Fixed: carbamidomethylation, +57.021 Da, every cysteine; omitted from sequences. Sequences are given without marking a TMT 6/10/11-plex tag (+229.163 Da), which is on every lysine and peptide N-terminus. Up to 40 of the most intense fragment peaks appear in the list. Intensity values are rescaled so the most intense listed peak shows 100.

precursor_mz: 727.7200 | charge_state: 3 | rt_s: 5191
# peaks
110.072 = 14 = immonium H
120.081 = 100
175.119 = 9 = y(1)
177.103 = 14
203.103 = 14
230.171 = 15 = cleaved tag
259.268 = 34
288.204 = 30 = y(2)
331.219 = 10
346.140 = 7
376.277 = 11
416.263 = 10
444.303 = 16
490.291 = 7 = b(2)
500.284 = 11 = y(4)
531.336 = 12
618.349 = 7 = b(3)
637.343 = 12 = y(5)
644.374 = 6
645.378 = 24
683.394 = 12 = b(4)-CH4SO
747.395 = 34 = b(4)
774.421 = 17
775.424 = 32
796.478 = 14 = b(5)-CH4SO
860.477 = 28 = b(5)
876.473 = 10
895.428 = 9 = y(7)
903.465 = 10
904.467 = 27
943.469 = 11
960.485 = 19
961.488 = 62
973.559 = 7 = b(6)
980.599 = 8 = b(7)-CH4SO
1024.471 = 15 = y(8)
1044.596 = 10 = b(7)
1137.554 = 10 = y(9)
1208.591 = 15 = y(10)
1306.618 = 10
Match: LM(ox)QELIAIEEEHPDLR (99%)
Formula: C92[13C]4H158N23[15N]O31S
Calculated monoisotopic mass: 2180.1350 Da
Precursor mass error: +1.4 ppm
Explained intensity: 37%
Cleavages seen: 12 of 15
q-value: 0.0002
Observed mass: 2180.138 Da
Order not fixed by the main ion series: L1-M2, P13-D14

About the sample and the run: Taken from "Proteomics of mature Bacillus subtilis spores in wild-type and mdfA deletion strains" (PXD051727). This one is from Bacillus subtilis PY79. Spores lysed in 8 M urea, reduced with TCEP, alkylated with chloroacetamide, digested with LysC and trypsin, C18 desalted, TMT10plex labelled, high-pH reversed-phase fractionated into 8 fractions; nano-UPLC C18 with Orbitrap Fusion Lumos HCD data-dependent acquisition. Sample conditions: strain: PY79; material: mature spores; extract: high pH reversed-phase peptide fraction; fraction: 2. The peptides come from proteins digested with trypsin.